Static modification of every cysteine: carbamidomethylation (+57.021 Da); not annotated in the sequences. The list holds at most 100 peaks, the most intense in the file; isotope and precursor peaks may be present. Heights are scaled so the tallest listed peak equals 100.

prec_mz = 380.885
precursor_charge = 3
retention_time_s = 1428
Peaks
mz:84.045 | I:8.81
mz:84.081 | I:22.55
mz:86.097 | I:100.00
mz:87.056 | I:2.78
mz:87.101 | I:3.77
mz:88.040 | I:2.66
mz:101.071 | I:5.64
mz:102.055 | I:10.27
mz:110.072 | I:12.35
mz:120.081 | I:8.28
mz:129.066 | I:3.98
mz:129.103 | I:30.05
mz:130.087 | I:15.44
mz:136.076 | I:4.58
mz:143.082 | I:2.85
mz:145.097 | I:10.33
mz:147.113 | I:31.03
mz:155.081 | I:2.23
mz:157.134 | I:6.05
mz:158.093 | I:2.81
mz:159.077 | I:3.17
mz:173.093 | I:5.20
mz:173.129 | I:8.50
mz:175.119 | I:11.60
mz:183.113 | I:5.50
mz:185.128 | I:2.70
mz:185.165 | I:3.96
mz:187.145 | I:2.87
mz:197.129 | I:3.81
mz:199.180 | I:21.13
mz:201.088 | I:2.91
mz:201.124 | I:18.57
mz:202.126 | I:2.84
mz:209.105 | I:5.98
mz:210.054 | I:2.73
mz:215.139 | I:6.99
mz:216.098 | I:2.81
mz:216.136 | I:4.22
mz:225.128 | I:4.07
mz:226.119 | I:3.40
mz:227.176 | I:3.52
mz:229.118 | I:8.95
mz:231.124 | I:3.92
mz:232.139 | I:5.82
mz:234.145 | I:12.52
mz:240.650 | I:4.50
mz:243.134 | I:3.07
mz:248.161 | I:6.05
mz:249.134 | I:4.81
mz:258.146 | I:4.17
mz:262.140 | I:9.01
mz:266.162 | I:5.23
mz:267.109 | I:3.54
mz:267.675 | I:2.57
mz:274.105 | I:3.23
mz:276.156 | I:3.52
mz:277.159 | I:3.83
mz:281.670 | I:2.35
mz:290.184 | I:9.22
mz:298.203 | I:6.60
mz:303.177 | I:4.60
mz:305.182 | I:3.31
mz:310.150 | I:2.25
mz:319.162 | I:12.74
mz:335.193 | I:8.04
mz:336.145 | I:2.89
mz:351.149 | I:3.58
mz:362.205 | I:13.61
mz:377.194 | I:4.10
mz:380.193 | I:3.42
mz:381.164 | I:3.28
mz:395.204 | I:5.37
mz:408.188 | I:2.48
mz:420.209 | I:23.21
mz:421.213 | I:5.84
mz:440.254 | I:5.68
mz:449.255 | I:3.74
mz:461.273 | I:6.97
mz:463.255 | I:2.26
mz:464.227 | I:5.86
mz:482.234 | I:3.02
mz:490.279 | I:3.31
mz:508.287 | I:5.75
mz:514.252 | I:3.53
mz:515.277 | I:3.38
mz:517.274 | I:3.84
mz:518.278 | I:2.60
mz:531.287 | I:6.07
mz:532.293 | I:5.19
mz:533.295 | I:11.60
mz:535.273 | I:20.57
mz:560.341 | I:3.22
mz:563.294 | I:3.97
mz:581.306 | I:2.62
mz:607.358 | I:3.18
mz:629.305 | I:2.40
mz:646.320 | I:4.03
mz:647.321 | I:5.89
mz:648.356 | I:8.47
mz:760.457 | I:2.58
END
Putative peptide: TAAHTVVVGASK
Confidence in the match: secure
Runners-up: n/a
Theoretical neutral mass: 1139.6299 Da; Intensity explained: 28%; Backbone bonds with an ion: 10 of 11; Source protein: Peptidase M24 domain-containing protein (CELE_W08E12.7, Q9N5B3); Residues: 131-142; Taxon: Caenorhabditis elegans; Observed mass: 1139.633 Da
Identified fragments: y1 at 147.11; y2 at 234.15; y3 at 305.18; y4 at 362.21; y5 at 461.27; y6 at 560.34; y8 at 760.46; y9++ at 449.26; b2 at 173.09; b5 at 482.23; b6 at 581.31; y1-H2O at 129.10; y1-NH3 at 130.09; y9-H2O++ at 440.25; b2-H2O at 155.08; b3-H2O at 226.12; b5-H2O at 464.23; b6-H2O at 563.29; a2 at 145.10; a3 at 216.14; int. GAS at 216.10; int. AHT at 310.15; immonium K-NH3 at 84.08; immonium H at 110.07

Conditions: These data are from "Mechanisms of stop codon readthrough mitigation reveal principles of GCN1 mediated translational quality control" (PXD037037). Species listed for the study: Caenorhabditis elegans and Homo sapiens. Proteolytic enzyme: trypsin. The instrument in this experiment was Q Exactive HF; ions were fragmented by HCD.